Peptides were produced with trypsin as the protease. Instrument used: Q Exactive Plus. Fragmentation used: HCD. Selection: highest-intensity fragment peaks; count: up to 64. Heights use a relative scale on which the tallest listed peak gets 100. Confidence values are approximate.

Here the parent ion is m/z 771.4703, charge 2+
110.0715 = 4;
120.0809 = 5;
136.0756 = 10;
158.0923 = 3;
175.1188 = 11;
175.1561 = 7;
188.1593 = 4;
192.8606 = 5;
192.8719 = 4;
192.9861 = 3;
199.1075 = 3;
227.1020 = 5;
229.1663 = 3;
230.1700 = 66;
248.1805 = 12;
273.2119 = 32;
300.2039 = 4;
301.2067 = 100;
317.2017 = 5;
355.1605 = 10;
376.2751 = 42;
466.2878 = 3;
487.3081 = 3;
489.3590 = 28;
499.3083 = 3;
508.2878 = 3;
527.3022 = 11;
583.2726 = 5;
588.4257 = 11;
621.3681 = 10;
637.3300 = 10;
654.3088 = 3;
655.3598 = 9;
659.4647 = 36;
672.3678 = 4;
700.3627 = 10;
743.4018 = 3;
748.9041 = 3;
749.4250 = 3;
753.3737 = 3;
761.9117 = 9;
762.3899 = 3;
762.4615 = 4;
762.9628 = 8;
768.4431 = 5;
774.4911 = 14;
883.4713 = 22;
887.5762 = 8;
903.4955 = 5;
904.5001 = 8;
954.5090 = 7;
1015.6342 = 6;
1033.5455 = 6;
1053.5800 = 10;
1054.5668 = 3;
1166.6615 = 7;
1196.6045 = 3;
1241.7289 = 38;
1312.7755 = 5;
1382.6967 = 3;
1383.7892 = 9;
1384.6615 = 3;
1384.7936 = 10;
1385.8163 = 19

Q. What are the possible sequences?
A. [TMT6plex]-APEQLDAVLK[TMT6plex]
Match confidence: 99%
Alternatives: -

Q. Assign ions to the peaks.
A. y1 = 376.2751 | y2 = 489.3590 | y3 = 588.4257 | y4 = 659.4647 | y5 = 774.4911 | y6 = 887.5762 | y7 = 1015.6342 | y9 = 1241.7289 | y9++ = 621.3681 | b1 = 301.2067 | b3 = 527.3022 | b4 = 655.3598 | b5 = 768.4431 | b6 = 883.4713 | b7 = 954.5090 | b8 = 1053.5800 | b9 = 1166.6615 | a1 = 273.2119 | a3 = 499.3083 | precursor-H2O++ = 762.4615 | int. PE-CO = 199.1075 | int. PE = 227.1020 | int. PEQ = 355.1605 | int. PEQLD = 583.2726 | int. PEQLDA = 654.3088 | intact tag = 230.1700
Likely co-fragmented peptide: [TMT6plex]-SGLTSLDEYIGR (2+), giving y1 = 175.1188 | b3 = 487.3081 | y4 = 508.2878 | y5 = 637.3300 | b7 = 903.4955